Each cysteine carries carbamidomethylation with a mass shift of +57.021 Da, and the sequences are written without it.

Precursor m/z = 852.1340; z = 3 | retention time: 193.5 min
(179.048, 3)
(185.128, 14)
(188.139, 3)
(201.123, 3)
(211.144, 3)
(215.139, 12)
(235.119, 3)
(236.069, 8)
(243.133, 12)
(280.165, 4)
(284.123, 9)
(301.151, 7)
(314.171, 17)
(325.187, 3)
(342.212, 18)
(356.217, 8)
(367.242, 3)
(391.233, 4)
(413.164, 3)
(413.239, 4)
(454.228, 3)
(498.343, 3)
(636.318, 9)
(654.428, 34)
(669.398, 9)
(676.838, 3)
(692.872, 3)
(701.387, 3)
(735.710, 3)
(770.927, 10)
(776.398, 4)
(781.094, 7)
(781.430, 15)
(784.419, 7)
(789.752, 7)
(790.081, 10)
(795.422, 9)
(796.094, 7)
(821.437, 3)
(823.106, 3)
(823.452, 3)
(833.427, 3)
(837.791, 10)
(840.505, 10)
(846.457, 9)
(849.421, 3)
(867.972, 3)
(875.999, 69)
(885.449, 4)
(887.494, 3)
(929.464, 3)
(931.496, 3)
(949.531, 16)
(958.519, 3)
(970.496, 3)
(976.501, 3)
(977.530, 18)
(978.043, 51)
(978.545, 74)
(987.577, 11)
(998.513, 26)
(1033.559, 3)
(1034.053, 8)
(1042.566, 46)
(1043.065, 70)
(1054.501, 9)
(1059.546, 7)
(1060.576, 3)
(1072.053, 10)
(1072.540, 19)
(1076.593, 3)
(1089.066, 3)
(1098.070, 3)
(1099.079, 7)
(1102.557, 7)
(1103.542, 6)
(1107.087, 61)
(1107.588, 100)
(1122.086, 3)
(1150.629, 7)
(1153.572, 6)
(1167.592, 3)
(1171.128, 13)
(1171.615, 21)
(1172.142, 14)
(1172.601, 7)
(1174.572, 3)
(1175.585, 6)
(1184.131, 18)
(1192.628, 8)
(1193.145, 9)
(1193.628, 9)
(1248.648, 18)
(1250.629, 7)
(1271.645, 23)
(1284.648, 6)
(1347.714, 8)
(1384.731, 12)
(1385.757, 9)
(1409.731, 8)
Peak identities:
m/z 654.428: y6
m/z 840.505: y7 +W
m/z 987.577: y8 +F
m/z 1150.629: y9 +Y
m/z 1384.731: y11 +PH
m/z 692.872: y11++
m/z 770.927: y12++ +R
m/z 875.999: y14++ +PI
m/z 949.531: y15++ +F
m/z 978.043: y16++ +G
m/z 1042.566: y17++ +E
m/z 1107.087: y18++ +E
m/z 1171.128: y19++ +K
m/z 781.094: y19+++
m/z 342.212: b3 +[Carbamyl]-AVK
m/z 1033.559: y17-H2O++
m/z 1034.053: y17-NH3++
m/z 1098.070: y18-H2O++
m/z 325.187: b3-NH3
m/z 454.228: b4-NH3
m/z 1250.629: b11-NH3
m/z 849.421: b14-NH3++
m/z 846.457: prec-NH3+++
m/z 367.242: int(PIR)
m/z 781.430: y19+++ isotope
m/z 978.545: y16++ isotope
m/z 1043.065: y17++ isotope
m/z 1107.588: y18++ isotope
Rank 1: [Carbamyl]-AVKEEGFPIRPHYFWPLLVGR - 99%
Mods: carbamylation on the N-terminus | Formula: C123H180N32O28 | Calculated mass: 2553.3645 Da | Matched intensity: 56% | Species: Homo sapiens | Order not fixed by the main ion series: A1-V2, P8-I9, P11-H12, P16-R21

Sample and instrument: The specimen is from Homo sapiens. Experimental condition: strain: LoVo. Digest: trypsin. Fragmentation mode: HCD.